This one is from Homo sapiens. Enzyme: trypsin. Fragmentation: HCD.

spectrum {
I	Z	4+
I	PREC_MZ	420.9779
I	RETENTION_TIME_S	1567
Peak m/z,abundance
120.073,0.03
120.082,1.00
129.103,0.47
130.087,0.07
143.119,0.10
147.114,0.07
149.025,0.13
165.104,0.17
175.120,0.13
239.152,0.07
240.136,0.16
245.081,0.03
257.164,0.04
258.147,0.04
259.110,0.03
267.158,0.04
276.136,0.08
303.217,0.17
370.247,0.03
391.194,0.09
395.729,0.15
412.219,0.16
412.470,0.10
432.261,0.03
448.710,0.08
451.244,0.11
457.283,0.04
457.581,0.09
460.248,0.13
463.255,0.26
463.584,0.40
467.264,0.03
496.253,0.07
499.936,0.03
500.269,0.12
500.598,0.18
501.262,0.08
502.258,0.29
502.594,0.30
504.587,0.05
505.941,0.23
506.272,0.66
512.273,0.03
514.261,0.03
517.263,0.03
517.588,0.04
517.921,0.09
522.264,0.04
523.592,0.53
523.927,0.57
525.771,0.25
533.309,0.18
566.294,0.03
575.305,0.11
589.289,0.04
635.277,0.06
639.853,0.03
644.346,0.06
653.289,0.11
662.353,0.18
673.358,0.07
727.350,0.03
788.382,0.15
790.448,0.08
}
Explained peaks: 120.082 imm F, 525.771 y8++, 533.309 y4+, 662.353 y5+, 303.217 y2+, 395.729 y6++, 460.248 y7++, 175.120 y1+, 451.244 y7-H2O++, 575.305 y9++, 790.448 y6+, 276.136 b2+, 644.346 y5-H2O+, 267.158 y4++, 259.110 b2-NH3+, 432.261 y3+, 517.263 y8-NH3++, 566.294 y9-H2O++
Proposed sequence: FQQKVMEKETEKR
Posterior probability: 0.99
Next best: n/a
Modifications: none
Chemical formula: C72H121N21O23S
Theoretical neutral mass: 1679.8665 Da
Precursor error: +9.5 ppm
Matched intensity: 30%
Bonds covered: 10 of 12
Measured neutral mass: 1679.882 Da
Stretches of unproven order: F1-Q2, Q3-K4